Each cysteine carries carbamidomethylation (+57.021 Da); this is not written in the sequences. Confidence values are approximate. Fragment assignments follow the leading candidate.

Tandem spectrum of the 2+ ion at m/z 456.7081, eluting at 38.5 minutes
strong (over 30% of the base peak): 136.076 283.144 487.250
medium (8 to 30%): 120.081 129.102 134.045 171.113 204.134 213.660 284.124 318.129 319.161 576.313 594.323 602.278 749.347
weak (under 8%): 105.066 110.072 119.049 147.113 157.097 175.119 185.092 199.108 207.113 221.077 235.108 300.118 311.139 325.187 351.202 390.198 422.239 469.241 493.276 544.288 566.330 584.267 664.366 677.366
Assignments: y(1) +K at 147.113, y(2) +G at 204.134, y(3) +N[Deamidated] at 319.161, y(4) +A at 390.198, y(5) +P at 487.250, y(6) +D at 602.278, y(7) +F at 749.347, b(2) +YF at 311.139, y(1)-H2O at 129.102, y(6)-H2O at 584.267, a(2) at 283.144, internal DPA at 284.124, imm F at 120.081, imm Y at 136.076
Rank 1: YFDPAN[Deamidated]GK (confidence 0.99)
PTMs: deamidation on N6; Molecular formula: C42H57N9O14; Monoisotopic mass: 911.4025 Da; Mass error: -0.9 ppm; Explained intensity: 65%; Bonds covered: 7 of 7; Protein's organism: Mus musculus; Order taken from the database: none

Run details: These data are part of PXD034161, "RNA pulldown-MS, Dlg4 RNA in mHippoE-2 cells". The sample was taken from Mus musculus. Recorded for this sample: strain: mHippoE-2; material: hippocampal cell line lysate; extract: RNA pulldown, streptavidin-agarose, biotin elution. Digestion was done with trypsin. Data were collected on Q Exactive HF.